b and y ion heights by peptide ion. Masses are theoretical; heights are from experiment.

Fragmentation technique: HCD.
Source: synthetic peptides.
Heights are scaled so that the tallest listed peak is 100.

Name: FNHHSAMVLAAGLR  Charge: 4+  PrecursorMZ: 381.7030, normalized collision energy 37
175.119 72 y1
208.634 3 y4^2
262.119 2 b2
268.622 3 b4^2
288.203 14 y2
312.138 18 b5^2
345.224 100 y3
347.656 45 b6^2
399.178 23 b3
413.177 26 b7^2
416.262 94 y4
462.711 5 b8^2
487.299 59 y5
536.236 18 b4
600.383 2 y6
623.268 12 b5
694.306 43 b6
825.346 33 b7
924.414 10 b8

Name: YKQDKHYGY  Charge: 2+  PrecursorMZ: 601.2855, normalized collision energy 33
182.081 17 y1
239.103 22 y2
292.166 50 b2
400.706 13 b6^2
402.166 21 y3
420.224 24 b3
455.706 5 y7^2
482.238 30 b7^2
510.749 30 b8^2
519.754 100 y8^2
535.251 12 b4
539.225 49 y4
663.346 11 b5
667.320 29 y5
800.405 19 b6
910.405 73 y7
963.468 7 b7
1038.500 10 y8

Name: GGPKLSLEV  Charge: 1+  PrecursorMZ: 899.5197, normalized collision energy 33
212.103 31 b3
340.198 38 b4
453.282 100 b5
540.314 70 b6
653.398 40 b7
782.441 29 b8
785.477 16 y7

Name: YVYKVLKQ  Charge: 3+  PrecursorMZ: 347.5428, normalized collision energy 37
147.076 100 y1
263.139 14 b2
275.171 60 y2
308.213 5 y5^2
383.729 1 b6^2
388.255 82 y3
389.745 4 y6^2
487.324 15 y4
615.419 17 y5
653.366 2 b5
778.482 3 y6